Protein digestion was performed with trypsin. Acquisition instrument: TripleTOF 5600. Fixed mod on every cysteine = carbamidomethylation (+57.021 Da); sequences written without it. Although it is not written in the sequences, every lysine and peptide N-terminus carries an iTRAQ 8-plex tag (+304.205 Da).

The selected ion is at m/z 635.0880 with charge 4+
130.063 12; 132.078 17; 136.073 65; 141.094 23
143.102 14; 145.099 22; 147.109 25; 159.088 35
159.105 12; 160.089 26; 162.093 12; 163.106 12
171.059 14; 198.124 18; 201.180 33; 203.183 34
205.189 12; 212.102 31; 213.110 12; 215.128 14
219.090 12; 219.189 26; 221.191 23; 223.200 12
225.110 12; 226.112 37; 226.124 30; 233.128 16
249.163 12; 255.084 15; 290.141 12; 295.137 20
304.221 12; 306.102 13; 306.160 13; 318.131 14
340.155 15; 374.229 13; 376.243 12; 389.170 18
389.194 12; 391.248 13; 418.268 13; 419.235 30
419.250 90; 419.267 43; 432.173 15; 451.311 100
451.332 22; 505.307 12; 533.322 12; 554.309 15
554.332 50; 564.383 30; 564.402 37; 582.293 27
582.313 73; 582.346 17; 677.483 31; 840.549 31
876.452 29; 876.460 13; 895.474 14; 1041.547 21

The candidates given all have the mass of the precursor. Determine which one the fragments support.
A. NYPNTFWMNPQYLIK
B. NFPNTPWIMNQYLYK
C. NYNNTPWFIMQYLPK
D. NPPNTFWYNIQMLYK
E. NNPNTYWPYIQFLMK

A, NYPNTFWMNPQYLIK. Count the b and y ions that match: 7 for A, 2 for B, 3 for C, 2 for D and 2 for E.

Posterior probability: 99%
Assignments:
ion	m/z
y1	451.311
b1	419.250
b2	582.313
Y immonium	136.073
a2	554.332
y2	564.402
y4	840.549
y3	677.483
b5-18	876.452
b6	1041.547